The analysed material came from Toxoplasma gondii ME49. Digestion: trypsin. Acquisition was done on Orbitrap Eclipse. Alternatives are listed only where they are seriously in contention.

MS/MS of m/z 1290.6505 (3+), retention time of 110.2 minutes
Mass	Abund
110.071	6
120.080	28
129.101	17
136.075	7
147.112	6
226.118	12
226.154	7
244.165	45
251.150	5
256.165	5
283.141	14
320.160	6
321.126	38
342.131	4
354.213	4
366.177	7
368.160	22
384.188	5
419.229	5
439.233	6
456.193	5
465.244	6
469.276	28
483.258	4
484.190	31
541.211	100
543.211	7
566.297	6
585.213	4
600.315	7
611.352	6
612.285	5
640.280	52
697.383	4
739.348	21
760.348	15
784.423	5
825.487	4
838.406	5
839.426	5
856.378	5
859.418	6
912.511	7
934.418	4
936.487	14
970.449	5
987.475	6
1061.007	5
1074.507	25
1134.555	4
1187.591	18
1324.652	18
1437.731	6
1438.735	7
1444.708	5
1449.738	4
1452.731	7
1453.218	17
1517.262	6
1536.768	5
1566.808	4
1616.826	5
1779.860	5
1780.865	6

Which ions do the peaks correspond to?
y1 (147.112); y2 (244.165); y4 (469.276); y5 (600.315); y6 (760.348); y7 (859.418); y8 (987.475); y9 (1074.507); y10 (1187.591); y11 (1324.652); y12 (1437.731); y19++ (1061.007); b2 (321.126); b3 (484.190); b4 (541.211); b5 (640.280); b6 (739.348); y1-H2O (129.101); y2-H2O (226.154); y3-H2O (354.213); y8-NH3 (970.449); a3 (456.193); a5 (612.285); int PQ (226.118); int LH (251.150); int GVV (256.165); int PGQ (283.141); int YGV (320.160); int PED (342.131); int FYG (368.160); int PGQT (384.188); int YGVV (419.229); int PGQTV (483.258); int PEDGGE (585.213); imm H (110.071); imm F (120.080); imm Y (136.075); y12 iso1 (1438.735)

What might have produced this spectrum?
  (ac)-MFYGVVVKPGQTVTLSPEDGGEVLHLSQVC(cam)MPQPK | very high, 99%